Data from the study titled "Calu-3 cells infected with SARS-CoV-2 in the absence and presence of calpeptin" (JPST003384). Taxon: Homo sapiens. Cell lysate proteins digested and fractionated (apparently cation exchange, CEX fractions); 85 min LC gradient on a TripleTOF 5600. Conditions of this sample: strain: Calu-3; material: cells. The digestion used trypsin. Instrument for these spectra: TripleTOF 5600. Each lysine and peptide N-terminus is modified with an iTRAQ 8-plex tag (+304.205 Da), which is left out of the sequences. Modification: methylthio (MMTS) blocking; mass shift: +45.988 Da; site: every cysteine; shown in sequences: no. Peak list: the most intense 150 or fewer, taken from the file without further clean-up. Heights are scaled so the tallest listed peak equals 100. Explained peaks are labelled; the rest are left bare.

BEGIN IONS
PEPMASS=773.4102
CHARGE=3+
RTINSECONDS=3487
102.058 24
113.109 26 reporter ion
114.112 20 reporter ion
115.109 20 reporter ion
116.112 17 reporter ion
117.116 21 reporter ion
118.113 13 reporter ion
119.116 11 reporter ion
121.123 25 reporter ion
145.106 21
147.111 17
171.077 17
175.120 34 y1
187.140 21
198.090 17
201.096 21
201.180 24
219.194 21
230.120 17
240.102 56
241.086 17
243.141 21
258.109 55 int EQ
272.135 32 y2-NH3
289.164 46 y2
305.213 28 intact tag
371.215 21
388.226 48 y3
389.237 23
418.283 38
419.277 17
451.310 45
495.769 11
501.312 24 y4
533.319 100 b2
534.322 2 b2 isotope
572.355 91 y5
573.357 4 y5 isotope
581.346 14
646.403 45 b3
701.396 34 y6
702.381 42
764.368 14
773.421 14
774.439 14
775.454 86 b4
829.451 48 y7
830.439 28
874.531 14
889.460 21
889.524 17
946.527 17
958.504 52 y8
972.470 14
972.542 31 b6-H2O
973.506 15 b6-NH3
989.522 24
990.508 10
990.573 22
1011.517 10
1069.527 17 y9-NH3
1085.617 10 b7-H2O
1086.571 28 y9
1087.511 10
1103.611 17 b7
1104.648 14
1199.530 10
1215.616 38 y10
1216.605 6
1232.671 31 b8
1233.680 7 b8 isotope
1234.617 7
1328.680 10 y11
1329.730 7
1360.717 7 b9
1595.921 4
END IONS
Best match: IDLENTLEQEQEALVNR
Reliability: confident
Formula: C91[13C]7H164N27[15N]O36 | Mass error: +0.8 ppm | Backbone bonds with an ion: 14 of 16 | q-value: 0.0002 | Taxon: Homo sapiens | Order not fixed by the main ion series: I1-D2, N5-T6